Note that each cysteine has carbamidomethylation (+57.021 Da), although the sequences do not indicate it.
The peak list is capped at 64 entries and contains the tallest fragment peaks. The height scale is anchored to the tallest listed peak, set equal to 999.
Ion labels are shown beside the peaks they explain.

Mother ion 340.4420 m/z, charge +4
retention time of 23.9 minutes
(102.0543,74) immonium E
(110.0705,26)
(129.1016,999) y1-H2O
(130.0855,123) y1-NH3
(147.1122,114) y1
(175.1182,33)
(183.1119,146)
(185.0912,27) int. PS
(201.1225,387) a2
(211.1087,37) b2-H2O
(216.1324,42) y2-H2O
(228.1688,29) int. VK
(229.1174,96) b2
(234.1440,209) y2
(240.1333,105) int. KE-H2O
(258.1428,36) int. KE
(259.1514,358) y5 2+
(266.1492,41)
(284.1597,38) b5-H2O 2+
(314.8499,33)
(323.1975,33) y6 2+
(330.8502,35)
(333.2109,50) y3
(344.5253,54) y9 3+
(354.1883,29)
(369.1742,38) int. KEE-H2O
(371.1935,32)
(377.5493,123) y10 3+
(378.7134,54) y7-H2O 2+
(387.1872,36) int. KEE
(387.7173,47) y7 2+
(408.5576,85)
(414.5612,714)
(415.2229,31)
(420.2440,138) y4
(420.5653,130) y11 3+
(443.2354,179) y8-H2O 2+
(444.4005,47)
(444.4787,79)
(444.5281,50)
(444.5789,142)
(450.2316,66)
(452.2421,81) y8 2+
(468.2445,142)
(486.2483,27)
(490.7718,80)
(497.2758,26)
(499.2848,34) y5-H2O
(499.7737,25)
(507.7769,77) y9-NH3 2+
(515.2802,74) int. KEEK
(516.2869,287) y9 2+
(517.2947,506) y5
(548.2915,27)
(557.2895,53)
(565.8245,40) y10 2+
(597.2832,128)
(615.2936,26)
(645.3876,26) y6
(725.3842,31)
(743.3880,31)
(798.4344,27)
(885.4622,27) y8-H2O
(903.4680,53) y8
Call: VEVKEEKPSVSK, probability 99%
PTMs: none
Molecular formula: C59H103N15O21
Share of listed intensity explained: 68%
Backbone bonds with an ion: 11 of 11
Species: Homo sapiens
Order taken from the database: none

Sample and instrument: This one is from Homo sapiens. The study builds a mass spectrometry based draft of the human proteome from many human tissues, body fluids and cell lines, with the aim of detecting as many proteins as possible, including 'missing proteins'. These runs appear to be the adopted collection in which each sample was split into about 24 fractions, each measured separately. The proteins underwent trypsin digestion. MS/MS fragmentation: HCD.